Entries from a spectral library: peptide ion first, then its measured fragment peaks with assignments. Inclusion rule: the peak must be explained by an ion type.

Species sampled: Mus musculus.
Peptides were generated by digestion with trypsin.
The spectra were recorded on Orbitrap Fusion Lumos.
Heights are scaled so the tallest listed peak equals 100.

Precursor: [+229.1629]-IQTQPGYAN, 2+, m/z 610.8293
133.061 50 y1
136.076 97 imm(Y)
155.082 45 internal-PG
187.072 23 y2-NH3
193.098 5 internal-GY-CO
204.098 21 y2
207.113 9 internal-YA-CO
212.103 4 internal-QT-H2O
221.093 3 internal-GY
226.119 3 internal-QP
230.114 5 internal-QT
230.171 83 cleaved tag
235.108 7 internal-YA
292.130 3 internal-GYA
315.260 18 a1
318.146 34 internal-PGY
343.255 39 b1
367.162 2 y3
389.183 10 internal-PGYA
443.319 5 a2
471.314 61 b2
504.210 6 y5-NH3
521.237 8 y5
544.367 13 a3
554.351 21 b3-H2O
572.362 47 b3
672.426 35 a4
682.410 17 b4-H2O
700.420 100 b4
797.473 5 b5
826.500 6 a6
837.468 6 b6-NH3
854.494 44 b6
989.563 10 a7
1000.532 2 b7-NH3
1017.556 4 b7
P(correct): 0.99

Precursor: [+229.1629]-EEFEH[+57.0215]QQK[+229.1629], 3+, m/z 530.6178
120.081 7 imm(F)
230.171 100 cleaved tag
331.219 5 a1
359.214 14 b1
376.277 81 y1
413.741 19 y4++
478.263 11 y5++
479.728 42 b5++
487.309 10 y2-NH3
488.260 8 b2
504.336 24 y2
524.942 23 parent-NH3+++
543.758 13 b6++
551.797 19 y6++
607.314 15 y7-H2O++
607.783 5 b7++
615.369 7 y3-NH3
616.318 5 y7++
632.395 11 y3
635.324 6 b3
736.374 5 a4
764.369 8 b4
955.522 5 y5
958.447 7 b5
P(correct): 0.90

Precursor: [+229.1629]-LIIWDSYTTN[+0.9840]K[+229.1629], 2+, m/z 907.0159
136.076 8 imm(Y)
159.092 4 imm(W)
199.181 2 internal-II-CO
227.176 2 internal-II
230.171 100 cleaved tag
237.124 4 internal-YT-CO
265.119 2 internal-YT
272.176 1 internal-IW-CO
300.171 2 internal-IW
302.114 3 internal-WD
315.260 33 a1
343.255 73 b1
359.250 2 y1-NH3
371.135 1 internal-WDS-H2O
376.276 69 y1
389.146 2 internal-WDS
415.198 2 internal-IWD
428.344 12 a2
456.339 60 b2
473.293 1 y2-H2O
474.277 2 y2-NH3
491.304 18 y2
541.429 4 a3
569.424 25 b3
592.351 9 y3
693.399 8 y4
727.508 3 a4
755.503 4 b4
856.463 4 y5
870.529 15 b5
898.500 8 parent-NH3++
925.484 1 y6-H2O
939.550 2 b6-H2O
943.495 10 y6
957.562 4 b6
1058.522 5 y7
1203.663 1 b8-H2O
1244.601 5 y8
1357.687 3 y9
P(correct): 0.99